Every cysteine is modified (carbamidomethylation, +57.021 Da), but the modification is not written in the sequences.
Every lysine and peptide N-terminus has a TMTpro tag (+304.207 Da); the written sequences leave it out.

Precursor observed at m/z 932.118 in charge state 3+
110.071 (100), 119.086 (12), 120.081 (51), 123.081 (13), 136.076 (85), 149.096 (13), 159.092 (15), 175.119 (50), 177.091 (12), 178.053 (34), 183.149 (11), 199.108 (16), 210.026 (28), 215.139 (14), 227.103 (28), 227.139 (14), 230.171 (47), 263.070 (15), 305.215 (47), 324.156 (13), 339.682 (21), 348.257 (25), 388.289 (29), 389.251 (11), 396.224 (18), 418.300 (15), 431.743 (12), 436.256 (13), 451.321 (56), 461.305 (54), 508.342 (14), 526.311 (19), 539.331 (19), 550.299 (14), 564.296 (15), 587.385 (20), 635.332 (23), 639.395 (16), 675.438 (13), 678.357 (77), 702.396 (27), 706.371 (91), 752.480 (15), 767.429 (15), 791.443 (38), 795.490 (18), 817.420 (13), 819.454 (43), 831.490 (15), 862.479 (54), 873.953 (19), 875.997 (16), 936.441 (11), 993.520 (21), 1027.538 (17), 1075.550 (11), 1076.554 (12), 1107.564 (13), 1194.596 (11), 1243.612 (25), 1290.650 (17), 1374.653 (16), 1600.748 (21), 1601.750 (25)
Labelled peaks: 175.119 -> y1 | 389.251 -> y3 | 526.311 -> y4 | 639.395 -> y5 | 752.480 -> y6 | 1027.538 -> y8 | 1243.612 -> y10 | 1374.653 -> y11 | 1600.748 -> y13 | 436.256 -> b1 | 550.299 -> b2 | 678.357 -> b3 | 791.443 -> b4 | 862.479 -> b5 | 993.520 -> b6 | 1107.564 -> b7 | 1194.596 -> b8 | 110.071 -> H immonium | 305.215 -> intact tag | 1601.750 -> y13 M+1
Top hit: MNQLAMNSPEMSECDILHTLR
Match confidence: near certain
Chemical formula: C109[13C]7H193N31[15N]2O38S4
Monoisotopic mass: 2793.3243 Da
Cleavages seen: 16 of 20
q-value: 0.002
Protein: E3 ubiquitin-protein ligase UBR4 (Ubr4, A2AN08)
Residues: 1020-1040
Specificity: one end was not made by the enzyme

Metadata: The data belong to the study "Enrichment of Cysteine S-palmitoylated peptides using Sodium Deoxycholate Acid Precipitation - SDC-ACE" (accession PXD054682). Species in the dataset: Acyrthosiphon pisum and Mus musculus. The sample was digested using trypsin. Ion dissociation was performed by HCD.